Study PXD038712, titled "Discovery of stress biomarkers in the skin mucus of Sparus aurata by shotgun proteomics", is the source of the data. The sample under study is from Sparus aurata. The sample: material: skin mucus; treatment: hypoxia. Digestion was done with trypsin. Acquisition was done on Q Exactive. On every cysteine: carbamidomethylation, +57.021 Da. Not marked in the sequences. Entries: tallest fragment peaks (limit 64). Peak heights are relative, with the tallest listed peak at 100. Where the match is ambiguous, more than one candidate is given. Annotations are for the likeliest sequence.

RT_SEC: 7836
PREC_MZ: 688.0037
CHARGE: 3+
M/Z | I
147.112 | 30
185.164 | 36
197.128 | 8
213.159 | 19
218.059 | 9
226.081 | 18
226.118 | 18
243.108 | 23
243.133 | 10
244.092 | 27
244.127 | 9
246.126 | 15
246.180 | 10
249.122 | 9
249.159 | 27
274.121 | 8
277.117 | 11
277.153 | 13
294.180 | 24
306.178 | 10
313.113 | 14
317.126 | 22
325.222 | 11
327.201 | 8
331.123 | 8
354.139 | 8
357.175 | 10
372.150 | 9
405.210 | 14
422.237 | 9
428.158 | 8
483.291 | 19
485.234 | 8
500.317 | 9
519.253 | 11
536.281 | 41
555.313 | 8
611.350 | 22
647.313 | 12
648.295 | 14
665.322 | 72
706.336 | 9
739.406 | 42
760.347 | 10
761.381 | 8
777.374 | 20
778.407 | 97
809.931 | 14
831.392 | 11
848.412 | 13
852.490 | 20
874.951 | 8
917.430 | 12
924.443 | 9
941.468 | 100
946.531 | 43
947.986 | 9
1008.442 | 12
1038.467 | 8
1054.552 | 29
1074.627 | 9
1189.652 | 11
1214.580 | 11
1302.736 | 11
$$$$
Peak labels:
- 147.112: y(1)
- 185.164: a(2)
- 213.159: b(2)
- 226.081: internal NE-H2O
- 243.108: internal NQ
- 243.133: internal LE
- 244.092: internal NE
- 246.126: internal CL-CO
- 274.121: internal CL
- 277.153: y(2)-NH3
- 294.180: y(2)
- 313.113: internal NES-H2O
- 327.201: b(3)
- 331.123: internal NES
- 354.139: internal ENQ-H2O
- 357.175: internal LNE
- 372.150: internal ENQ
- 405.210: y(3)-NH3
- 422.237: y(3)
- 485.234: internal LENQ
- 519.253: y(4)-NH3
- 536.281: y(4)
- 647.313: y(5)-H2O
- 648.295: y(5)-NH3
- 665.322: y(5)
- 706.336: b(6)
- 760.347: b(7)-NH3
- 761.381: y(6)-NH3
- 777.374: b(7)
- 778.407: y(6)
- 831.392: b(8)-NH3
- 848.412: b(8)
- 924.443: y(7)-NH3
- 941.468: y(7)
- 1008.442: b(9)
- 1054.552: y(8)
- 1214.580: y(9)
Match: VLNESYAACLYLENQFK
Estimated confidence: 99%
Other candidates: -
Theoretical neutral mass: 2060.9877 Da
Explained intensity: 67%
Backbone bonds with an ion: 13 of 16
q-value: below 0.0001
Order not shown by the fragments: V1-L2, E4-Y6
Probably mixed in: KPVSAQQLFECGVLDKPTFNQLVK [z=4] - y(2) 246.180, b(3) 325.222, b(5) 483.291, b(6) 611.350, b(7) 739.406, b(8) 852.490, y(8) 946.531, y(9) 1074.627, y(10) 1189.652, y(11) 1302.736